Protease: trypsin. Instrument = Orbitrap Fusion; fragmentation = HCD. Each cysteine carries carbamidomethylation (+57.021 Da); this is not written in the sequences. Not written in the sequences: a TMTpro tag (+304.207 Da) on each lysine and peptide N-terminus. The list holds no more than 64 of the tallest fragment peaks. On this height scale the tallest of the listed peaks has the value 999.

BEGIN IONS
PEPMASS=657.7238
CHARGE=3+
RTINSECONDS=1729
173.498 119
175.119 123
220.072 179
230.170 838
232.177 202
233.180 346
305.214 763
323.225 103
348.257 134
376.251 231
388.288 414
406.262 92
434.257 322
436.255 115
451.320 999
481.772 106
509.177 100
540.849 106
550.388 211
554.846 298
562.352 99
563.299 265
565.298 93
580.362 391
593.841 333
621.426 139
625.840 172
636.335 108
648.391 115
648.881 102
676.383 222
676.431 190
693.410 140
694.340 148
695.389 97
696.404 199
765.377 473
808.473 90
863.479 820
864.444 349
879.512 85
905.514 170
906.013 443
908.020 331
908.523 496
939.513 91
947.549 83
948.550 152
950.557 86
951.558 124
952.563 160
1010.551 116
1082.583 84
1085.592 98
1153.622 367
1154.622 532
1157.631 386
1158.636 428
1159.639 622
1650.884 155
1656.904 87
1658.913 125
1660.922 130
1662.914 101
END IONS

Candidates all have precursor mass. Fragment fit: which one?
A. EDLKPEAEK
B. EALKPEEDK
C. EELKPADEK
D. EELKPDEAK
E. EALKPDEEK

Which one? C, EELKPADEK.

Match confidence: confident, 99%
Fragment assignments:
- y1, 451.320
- y2, 580.362
- y3, 695.389
- y5, 863.479
- y6^2, 648.391
- b1, 434.257
- b2, 563.299
- b3, 676.383
- b4^2, 554.846
- b7^2, 696.404
- y2-H2O, 562.352
- a1, 406.262
- cleaved tag, 305.214